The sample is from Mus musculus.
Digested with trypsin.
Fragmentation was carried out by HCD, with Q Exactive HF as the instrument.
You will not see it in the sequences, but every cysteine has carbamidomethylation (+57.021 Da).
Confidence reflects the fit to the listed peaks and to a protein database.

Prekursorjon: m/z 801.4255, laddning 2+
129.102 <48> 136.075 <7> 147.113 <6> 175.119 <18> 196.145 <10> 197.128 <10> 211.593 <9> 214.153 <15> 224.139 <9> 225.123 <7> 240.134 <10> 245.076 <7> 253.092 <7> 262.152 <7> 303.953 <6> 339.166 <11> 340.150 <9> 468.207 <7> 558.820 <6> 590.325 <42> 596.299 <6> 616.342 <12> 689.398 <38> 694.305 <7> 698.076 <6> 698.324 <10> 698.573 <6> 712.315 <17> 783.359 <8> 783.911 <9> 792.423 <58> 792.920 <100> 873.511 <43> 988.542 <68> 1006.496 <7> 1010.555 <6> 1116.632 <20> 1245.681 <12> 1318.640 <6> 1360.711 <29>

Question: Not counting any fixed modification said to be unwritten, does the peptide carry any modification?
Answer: Negative.

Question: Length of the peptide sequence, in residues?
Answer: Residues: 14.

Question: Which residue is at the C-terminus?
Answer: R, that is, arginine.

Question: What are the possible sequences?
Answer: QLDEKDALVSQLSR 0.99

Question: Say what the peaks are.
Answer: 175.119 = y1 | 214.153 = a2 | 224.139 = b2-H2O | 225.123 = b2-NH3 | 245.076 = int(DE) | 262.152 = y2 | 339.166 = b3-H2O | 340.150 = b3-NH3 | 468.207 = b4-H2O | 558.820 = y10 2+ | 590.325 = y5 | 596.299 = b5-H2O | 689.398 = y6 | 712.315 = b6-NH3 | 783.359 = b7-NH3 | 792.423 = p-H2O 2+ | 792.920 = p-NH3 2+ | 873.511 = y8 | 988.542 = y9 | 1116.632 = y10 | 1245.681 = y11 | 1360.711 = y12

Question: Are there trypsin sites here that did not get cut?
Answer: 1 in total, after K5.

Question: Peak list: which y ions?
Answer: y1, y2, y5, y6, y8, y9, y10, y11 and y12.